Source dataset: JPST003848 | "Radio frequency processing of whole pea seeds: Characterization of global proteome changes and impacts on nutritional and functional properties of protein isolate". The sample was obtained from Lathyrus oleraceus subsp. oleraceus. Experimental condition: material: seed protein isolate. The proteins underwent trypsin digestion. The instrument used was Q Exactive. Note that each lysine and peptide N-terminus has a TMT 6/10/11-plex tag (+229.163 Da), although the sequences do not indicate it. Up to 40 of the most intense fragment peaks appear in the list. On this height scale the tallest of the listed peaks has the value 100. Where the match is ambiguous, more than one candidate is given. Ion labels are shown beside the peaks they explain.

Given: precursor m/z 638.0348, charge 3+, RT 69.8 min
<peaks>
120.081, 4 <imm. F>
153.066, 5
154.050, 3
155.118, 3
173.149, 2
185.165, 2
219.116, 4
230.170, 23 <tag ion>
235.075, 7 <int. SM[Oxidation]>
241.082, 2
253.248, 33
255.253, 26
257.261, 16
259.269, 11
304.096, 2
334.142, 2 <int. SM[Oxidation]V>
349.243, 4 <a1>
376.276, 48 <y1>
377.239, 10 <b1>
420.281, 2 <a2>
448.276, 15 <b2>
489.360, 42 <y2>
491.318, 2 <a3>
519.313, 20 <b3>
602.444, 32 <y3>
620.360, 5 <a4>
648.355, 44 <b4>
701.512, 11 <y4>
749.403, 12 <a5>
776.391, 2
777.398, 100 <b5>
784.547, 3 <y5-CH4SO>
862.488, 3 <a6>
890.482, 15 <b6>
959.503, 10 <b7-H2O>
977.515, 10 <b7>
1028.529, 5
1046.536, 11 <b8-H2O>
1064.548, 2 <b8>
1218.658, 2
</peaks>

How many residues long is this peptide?
Peptide length = 13 residues.

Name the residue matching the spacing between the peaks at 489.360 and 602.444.
A difference of 113.084 is observed; it matches leucine or isoleucine (L/I), residue mass 113.084.

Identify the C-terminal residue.
Lysine (K)

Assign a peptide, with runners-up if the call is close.
FAAEEISSM[Oxidation]VLIK
Chance of being right: 99%

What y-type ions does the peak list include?
y1, y2, y3 and y4.

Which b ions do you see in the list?
b1, b2, b3, b4, b5, b6, b7 and b8.

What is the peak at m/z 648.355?
Peak m/z 648.355 -> b4: the first 4 residues (FAAE), charge 1+.